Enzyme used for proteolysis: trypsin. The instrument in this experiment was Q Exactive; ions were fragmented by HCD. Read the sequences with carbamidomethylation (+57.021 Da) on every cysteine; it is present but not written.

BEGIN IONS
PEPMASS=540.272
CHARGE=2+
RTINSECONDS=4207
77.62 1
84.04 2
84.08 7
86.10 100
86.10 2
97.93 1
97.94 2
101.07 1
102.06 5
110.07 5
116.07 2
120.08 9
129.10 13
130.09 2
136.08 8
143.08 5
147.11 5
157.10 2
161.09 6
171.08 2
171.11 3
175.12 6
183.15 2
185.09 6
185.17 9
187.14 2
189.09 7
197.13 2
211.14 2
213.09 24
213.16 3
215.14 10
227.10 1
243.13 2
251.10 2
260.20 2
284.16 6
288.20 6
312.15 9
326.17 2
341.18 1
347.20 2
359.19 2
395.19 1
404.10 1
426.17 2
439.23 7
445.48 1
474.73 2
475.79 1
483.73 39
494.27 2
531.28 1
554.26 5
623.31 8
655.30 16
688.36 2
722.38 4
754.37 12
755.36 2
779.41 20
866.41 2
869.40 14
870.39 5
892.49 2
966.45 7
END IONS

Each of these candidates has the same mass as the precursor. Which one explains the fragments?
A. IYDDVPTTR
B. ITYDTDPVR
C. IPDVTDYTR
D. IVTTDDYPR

Answer: C
Counting the matched b and y ions gives 4 for A, 4 for B, 10 for C and 4 for D.

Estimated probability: 0.99
What each peak is: immonium L/I = 86.10, immonium Y = 136.08, y1 = 175.12, a2 = 183.15, int. PD-CO = 185.09, b2 = 211.14, int. PD = 213.09, int. PDV = 312.15, b3 = 326.17, y3 = 439.23, y8-H2O 2+ = 474.73, y8 2+ = 483.73, y4 = 554.26, y5 = 655.30, y6 = 754.37, y7 = 869.40, y8 = 966.45